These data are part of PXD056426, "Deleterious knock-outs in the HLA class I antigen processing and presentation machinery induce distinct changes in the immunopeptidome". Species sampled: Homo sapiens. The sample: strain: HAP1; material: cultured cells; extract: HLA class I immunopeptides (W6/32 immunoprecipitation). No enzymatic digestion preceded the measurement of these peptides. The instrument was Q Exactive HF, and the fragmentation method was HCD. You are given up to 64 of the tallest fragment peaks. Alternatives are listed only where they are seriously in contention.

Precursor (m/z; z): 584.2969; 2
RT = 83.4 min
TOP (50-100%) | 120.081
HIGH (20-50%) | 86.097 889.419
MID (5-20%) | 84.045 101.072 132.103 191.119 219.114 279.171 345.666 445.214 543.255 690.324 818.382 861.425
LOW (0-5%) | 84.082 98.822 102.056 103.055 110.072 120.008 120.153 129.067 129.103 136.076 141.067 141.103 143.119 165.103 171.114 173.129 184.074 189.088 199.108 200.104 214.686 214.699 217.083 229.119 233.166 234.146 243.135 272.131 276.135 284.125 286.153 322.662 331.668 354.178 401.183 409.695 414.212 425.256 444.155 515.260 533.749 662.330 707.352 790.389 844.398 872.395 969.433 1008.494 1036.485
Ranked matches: {"REQEFQAFL": 0.99}
Modified residues: none
Formula: C53H78N14O16
Calculated mass: 1166.5720 Da
Error: +6.2 ppm
Intensity explained: 84%
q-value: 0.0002
Source protein: Beta-1,4 N-acetylgalactosaminyltransferase 1 (B4GALNT1, Q00973)
Protein's organism: Homo sapiens
Precursor neutral mass: 1166.579 Da
Labelled peaks: y1 = 132.103; y2 = 279.171; b2 = 286.153; b3 = 414.212; b4 = 543.255; b4^2 = 272.131; b5 = 690.324; b5^2 = 345.666; b6 = 818.382; b6^2 = 409.695; b7 = 889.419; b7^2 = 445.214; b8 = 1036.485; b6-NH3^2 = 401.183; b7-NH3 = 872.395; a4 = 515.260; a5 = 662.330; a6 = 790.389; a7 = 861.425; a8 = 1008.494; int AF-CO = 191.119; int QA = 200.104; int AF = 219.114; int FQ = 276.135; immonium E-H2O = 84.045; immonium L/I = 86.097; immonium Q = 101.072; immonium E = 102.056; immonium F = 120.081